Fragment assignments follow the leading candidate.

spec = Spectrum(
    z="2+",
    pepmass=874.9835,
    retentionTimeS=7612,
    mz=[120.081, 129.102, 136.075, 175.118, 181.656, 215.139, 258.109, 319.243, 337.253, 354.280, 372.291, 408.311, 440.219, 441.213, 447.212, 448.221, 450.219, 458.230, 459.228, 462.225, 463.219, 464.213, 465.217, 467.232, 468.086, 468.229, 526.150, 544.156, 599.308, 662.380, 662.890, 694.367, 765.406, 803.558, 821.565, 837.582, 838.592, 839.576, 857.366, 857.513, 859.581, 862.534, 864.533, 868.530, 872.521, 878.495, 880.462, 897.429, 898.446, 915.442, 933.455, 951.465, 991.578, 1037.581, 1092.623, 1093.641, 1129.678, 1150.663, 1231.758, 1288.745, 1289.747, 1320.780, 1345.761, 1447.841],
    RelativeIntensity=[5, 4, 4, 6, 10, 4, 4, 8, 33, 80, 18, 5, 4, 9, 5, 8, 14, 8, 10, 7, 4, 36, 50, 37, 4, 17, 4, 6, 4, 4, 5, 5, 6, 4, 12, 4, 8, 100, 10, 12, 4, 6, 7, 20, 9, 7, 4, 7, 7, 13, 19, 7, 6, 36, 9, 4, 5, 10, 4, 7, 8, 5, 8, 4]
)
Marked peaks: 175.118 y1 +R | 1037.581 y9 | 1150.663 y10 +L | 1320.780 y12 +GL | 599.308 b6 | 880.462 b9 +LPA | 694.367 b7-H2O | 120.081 Imm-F
Sequences that fit: {"LDAEGLLPAITFVFSR": 0.70, "GMLTGPVTILAWSFVR as its M+1 isotope": 0.10}
Precursor neutral mass: 1747.952 Da

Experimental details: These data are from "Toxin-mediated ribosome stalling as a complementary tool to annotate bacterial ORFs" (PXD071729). Species sampled: Mycobacterium tuberculosis H37Rv. Proteolytic enzyme: trypsin. Data acquired on Orbitrap Eclipse.